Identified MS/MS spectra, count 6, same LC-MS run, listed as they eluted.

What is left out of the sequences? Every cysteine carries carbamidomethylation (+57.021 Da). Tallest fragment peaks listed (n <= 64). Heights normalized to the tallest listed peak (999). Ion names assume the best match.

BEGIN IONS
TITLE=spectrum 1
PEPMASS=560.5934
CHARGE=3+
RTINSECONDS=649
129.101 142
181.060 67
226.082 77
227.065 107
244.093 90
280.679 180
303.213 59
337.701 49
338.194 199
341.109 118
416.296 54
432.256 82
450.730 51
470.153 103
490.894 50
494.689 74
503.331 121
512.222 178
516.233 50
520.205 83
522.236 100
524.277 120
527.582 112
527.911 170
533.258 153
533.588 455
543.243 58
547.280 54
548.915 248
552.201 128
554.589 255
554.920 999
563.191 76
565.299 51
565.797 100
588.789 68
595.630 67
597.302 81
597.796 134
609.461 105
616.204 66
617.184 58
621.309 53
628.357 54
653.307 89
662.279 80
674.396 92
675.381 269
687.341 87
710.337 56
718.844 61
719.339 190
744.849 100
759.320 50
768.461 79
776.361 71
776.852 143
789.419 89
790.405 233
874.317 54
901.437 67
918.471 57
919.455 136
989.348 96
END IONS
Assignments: 303.21 -> y(2); 416.30 -> y(3); 503.33 -> y(4); 280.68 -> y(5)(2+); 674.40 -> y(6); 337.70 -> y(6)(2+); 789.42 -> y(7); 918.47 -> y(8); 597.30 -> y(10)(2+); 718.84 -> y(12)(2+); 776.36 -> y(13)(2+); 244.09 -> b(2); 129.10 -> y(1)-H2O; 901.44 -> y(8)-NH3; 450.73 -> y(8)-H2O(2+); 565.30 -> y(10)-CH4SO(2+); 588.79 -> y(10)-NH3(2+); 653.31 -> y(11)-NH3(2+); 710.34 -> y(12)-NH3(2+); 226.08 -> b(2)-H2O; 227.07 -> b(2)-NH3; 341.11 -> b(3)-NH3; 470.15 -> b(4)-NH3; 616.20 -> b(5)-H2O; 617.18 -> b(5)-NH3; 874.32 -> b(7)-NH3; 989.35 -> b(8)-NH3; 494.69 -> b(8)-H2O(2+); 552.20 -> b(9)-NH3(2+); 554.59 -> p-H2O(3+); 554.92 -> p-NH3(3+); 520.21 -> int M(+15.99)KED
Top hit: QDNEM(+15.99)KEDNGSIRK
Probability correct: 0.99
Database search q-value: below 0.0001

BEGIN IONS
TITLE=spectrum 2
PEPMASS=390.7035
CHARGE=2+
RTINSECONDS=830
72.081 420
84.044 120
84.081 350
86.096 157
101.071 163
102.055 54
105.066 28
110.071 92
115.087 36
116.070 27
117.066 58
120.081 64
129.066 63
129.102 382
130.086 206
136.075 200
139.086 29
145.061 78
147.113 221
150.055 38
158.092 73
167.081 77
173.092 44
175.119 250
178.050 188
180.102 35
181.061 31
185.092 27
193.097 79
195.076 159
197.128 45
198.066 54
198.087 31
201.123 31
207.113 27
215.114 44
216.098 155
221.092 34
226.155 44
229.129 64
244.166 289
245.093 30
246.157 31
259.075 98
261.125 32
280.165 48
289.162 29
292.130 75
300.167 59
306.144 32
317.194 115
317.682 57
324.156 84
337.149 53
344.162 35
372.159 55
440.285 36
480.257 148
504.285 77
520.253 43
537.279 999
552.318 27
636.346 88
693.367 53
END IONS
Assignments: 175.12 -> y(1); 246.16 -> y(2); 317.19 -> y(3); 480.26 -> y(4); 537.28 -> y(5); 636.35 -> y(6); 693.37 -> y(7); 145.06 -> b(2); 158.09 -> y(1)-NH3; 229.13 -> y(2)-NH3; 300.17 -> y(3)-NH3; 520.25 -> y(5)-NH3; 117.07 -> a(2); 292.13 -> int GYA; 306.14 -> int YAA; 72.08 -> imm. V; 136.08 -> imm. Y
Top hit: SGVGYAAR
Probability correct: 0.99
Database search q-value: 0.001

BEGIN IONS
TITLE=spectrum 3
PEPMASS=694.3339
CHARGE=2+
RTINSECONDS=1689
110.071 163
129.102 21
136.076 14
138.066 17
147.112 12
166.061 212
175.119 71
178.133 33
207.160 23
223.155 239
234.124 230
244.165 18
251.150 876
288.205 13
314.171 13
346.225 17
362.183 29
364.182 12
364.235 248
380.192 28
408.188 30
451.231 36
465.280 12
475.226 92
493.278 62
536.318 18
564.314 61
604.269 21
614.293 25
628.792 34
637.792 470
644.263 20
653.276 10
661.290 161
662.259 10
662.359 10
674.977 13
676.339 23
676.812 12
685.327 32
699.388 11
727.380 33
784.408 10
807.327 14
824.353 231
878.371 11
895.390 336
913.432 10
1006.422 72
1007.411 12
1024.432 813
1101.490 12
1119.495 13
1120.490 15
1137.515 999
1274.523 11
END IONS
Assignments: 175.12 -> y(1); 475.23 -> y(4); 604.27 -> y(5); 661.29 -> y(6); 824.35 -> y(7); 895.39 -> y(8); 1024.43 -> y(9); 1137.52 -> y(10); 637.79 -> y(11)(2+); 251.15 -> b(2); 364.24 -> b(3); 493.28 -> b(4); 564.31 -> b(5); 727.38 -> b(6); 644.26 -> y(6)-NH3; 807.33 -> y(7)-NH3; 878.37 -> y(8)-NH3; 1006.42 -> y(9)-H2O; 1007.41 -> y(9)-NH3; 1120.49 -> y(10)-NH3; 628.79 -> y(11)-H2O(2+); 346.23 -> b(3)-H2O; 223.16 -> a(2); 465.28 -> a(4); 536.32 -> a(5); 699.39 -> a(6); 685.33 -> p-H2O(2+); 314.17 -> int IEA; 362.18 -> int HIE-H2O; 380.19 -> int HIE; 451.23 -> int HIEA; 110.07 -> imm. H; 136.08 -> imm. Y
Top hit: IHIEAYGEGNER
Probability correct: 0.99
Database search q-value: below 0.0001

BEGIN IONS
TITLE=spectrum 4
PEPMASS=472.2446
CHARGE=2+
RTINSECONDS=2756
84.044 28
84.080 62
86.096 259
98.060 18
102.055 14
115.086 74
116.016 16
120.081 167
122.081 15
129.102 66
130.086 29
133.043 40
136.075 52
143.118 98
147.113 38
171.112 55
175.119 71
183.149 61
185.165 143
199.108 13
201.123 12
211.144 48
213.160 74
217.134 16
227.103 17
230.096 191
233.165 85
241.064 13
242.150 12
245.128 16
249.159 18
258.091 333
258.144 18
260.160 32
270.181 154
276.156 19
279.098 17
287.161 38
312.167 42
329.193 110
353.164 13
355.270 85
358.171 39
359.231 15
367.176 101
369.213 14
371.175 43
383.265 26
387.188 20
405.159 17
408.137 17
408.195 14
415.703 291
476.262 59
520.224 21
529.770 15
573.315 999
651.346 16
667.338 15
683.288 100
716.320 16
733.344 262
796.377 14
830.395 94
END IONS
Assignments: 175.12 -> y(1); 329.19 -> y(3); 476.26 -> y(4); 573.32 -> y(5); 287.16 -> y(5)(2+); 733.34 -> y(6); 367.18 -> y(6)(2+); 830.40 -> y(7); 415.70 -> y(7)(2+); 211.14 -> b(2); 371.18 -> b(3); 312.17 -> y(3)-NH3; 716.32 -> y(6)-NH3; 353.16 -> b(3)-H2O; 183.15 -> a(2); 217.13 -> int PF-CO; 230.10 -> int PC-CO; 245.13 -> int PF; 258.09 -> int PC; 405.16 -> int CPF; 86.10 -> imm. L/I; 120.08 -> imm. F; 133.04 -> imm. C(cam)
Top hit: IPCPFPGR
Probability correct: 0.99
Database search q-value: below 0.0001

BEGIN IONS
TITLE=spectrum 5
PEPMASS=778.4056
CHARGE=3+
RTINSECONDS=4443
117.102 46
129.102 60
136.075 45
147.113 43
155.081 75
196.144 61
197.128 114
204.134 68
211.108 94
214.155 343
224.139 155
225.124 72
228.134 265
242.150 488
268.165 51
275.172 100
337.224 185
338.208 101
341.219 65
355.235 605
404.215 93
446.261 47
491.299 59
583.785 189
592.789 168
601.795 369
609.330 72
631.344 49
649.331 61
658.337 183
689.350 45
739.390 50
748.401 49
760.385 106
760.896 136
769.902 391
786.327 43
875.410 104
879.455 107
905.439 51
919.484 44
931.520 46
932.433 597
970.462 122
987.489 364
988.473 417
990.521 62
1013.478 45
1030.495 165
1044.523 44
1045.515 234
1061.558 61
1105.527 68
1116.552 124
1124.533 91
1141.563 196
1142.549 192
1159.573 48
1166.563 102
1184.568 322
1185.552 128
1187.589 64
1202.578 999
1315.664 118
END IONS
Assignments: 147.11 -> y(1); 446.26 -> y(4); 689.35 -> y(6); 760.39 -> y(7); 875.41 -> y(8); 932.43 -> y(9); 1045.52 -> y(10); 1116.55 -> y(11); 1187.59 -> y(12); 228.13 -> b(2); 341.22 -> b(3); 931.52 -> b(8); 609.33 -> b(11)(2+); 129.10 -> y(1)-H2O; 211.11 -> b(2)-NH3; 242.15 -> int ALG; 136.08 -> imm. Y
Top hit: VQLADKYLSQAALGDANEDAIK
Probability correct: 0.99
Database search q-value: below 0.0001

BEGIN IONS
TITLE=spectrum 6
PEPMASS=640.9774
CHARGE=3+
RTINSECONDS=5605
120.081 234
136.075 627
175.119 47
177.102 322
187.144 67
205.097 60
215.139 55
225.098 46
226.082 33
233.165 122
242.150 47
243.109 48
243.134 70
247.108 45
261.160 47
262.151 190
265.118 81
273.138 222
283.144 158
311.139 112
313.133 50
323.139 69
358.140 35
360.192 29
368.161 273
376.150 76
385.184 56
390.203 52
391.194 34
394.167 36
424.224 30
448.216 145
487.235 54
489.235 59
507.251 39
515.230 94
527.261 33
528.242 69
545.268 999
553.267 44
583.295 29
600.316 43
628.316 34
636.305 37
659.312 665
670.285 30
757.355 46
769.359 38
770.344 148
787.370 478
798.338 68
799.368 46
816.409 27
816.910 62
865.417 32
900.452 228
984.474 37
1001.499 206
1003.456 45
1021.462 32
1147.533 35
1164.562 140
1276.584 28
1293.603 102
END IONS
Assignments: 175.12 -> y(1); 262.15 -> y(2); 391.19 -> y(3); 448.22 -> y(4); 545.27 -> y(5); 273.14 -> y(5)(2+); 659.31 -> y(6); 787.37 -> y(7); 900.45 -> y(8); 1001.50 -> y(9); 1164.56 -> y(10); 1293.60 -> y(11); 205.10 -> b(2); 368.16 -> b(3); 515.23 -> b(4); 628.32 -> b(5); 757.36 -> b(6); 1021.46 -> b(8); 527.26 -> y(5)-H2O; 528.24 -> y(5)-NH3; 769.36 -> y(7)-H2O; 770.34 -> y(7)-NH3; 385.18 -> y(7)-H2O(2+); 984.47 -> y(9)-NH3; 1147.53 -> y(10)-NH3; 1276.58 -> y(11)-NH3; 1003.46 -> b(8)-H2O; 177.10 -> a(2); 487.24 -> a(4); 600.32 -> a(5); 187.14 -> int TL-CO; 215.14 -> int TL; 233.17 -> int FI-CO; 242.15 -> int LQ; 243.11 -> int QN; 243.13 -> int IE; 247.11 -> int YT-H2O; 261.16 -> int FI; 265.12 -> int YT; 283.14 -> int FY-CO; 311.14 -> int FY; 390.20 -> int FIE; 424.22 -> int YFI; 553.27 -> int YFIE; 120.08 -> imm. F; 136.08 -> imm. Y
Top hit: GFYFIEYTLQNPGESR
Probability correct: 0.99
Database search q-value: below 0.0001

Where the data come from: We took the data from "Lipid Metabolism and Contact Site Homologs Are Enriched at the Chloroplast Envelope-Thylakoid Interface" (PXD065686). The sample under study is from Lathyrus oleraceus. Sample conditions: material: chloroplast membrane fraction; extract: sucrose gradient membrane fraction, in-gel tryptic digest. Protein digestion was performed with trypsin. Tandem mass spectra were obtained on Orbitrap Eclipse.